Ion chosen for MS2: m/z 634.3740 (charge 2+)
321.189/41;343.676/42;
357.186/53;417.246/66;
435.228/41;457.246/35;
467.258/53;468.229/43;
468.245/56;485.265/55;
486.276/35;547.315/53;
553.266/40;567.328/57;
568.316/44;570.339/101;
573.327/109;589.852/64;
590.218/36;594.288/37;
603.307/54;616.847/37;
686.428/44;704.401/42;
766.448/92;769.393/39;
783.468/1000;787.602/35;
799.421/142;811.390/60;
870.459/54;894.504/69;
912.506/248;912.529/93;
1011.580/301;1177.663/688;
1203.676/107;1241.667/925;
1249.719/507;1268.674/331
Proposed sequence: QKVEPLGVELR
Match confidence: almost certain, 99%
Competing matches: n/a
Modifications: none
Elemental formula: C56H98N16O17
Intensity explained: 38%
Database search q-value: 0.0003
Precursor neutral mass: 1266.733 Da
Assignments:
417.246: y(3)
573.327: y(5)
686.428: y(6)
783.468: y(7)
912.506: y(8)
1011.580: y(9)
570.339: y(10)^2
485.265: b(4)
547.315: b(10)^2
766.448: y(7)-NH3
894.504: y(8)-H2O
467.258: b(4)-H2O
468.245: b(4)-NH3

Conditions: The peptides result from digestion with trypsin.